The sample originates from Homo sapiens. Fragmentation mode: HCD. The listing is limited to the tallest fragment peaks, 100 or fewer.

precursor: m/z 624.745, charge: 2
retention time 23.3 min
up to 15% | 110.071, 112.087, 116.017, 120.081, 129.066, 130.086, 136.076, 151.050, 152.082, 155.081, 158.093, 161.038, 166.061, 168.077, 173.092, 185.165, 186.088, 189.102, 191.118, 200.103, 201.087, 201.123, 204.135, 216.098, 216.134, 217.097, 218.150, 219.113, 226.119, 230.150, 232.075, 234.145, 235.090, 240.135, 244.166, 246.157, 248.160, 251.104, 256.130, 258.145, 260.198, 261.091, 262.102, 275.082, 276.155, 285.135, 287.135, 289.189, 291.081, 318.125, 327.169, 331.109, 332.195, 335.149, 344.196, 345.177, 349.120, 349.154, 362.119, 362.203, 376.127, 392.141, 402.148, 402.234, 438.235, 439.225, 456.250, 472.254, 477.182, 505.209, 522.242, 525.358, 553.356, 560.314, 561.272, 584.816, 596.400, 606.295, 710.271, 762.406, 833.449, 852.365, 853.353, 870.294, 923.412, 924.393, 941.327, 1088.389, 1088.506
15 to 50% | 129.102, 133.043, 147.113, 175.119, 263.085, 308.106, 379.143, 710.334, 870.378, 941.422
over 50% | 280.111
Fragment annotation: 120.081 [imm(F)], 129.102 [y1-18], 130.086 [y1-17], 133.043 [a1], 147.113 [y1], 230.150 [y2-18], 248.160 [y2], 280.111 [a2], 308.106 [b2], 331.109 [int(C(+57.02)ST-18)], 344.196 [y3-18], 345.177 [y3-17], 349.120 [int(C(+57.02)ST)], 362.203 [y3], 376.127 [int(TC(+57.02)N)], 379.143 [b3], 505.209 [y4-17]
ID: C(+57.02)FAC(+57.02)STC(+57.02)NTK
Conf.: 0.99
Next best: none close
Molecular formula: C48H77N15O18S3; Calculated mass: 1247.4733 Da; Protein's organism: Homo sapiens; Stretches of unproven order: C1-F2, C4-C7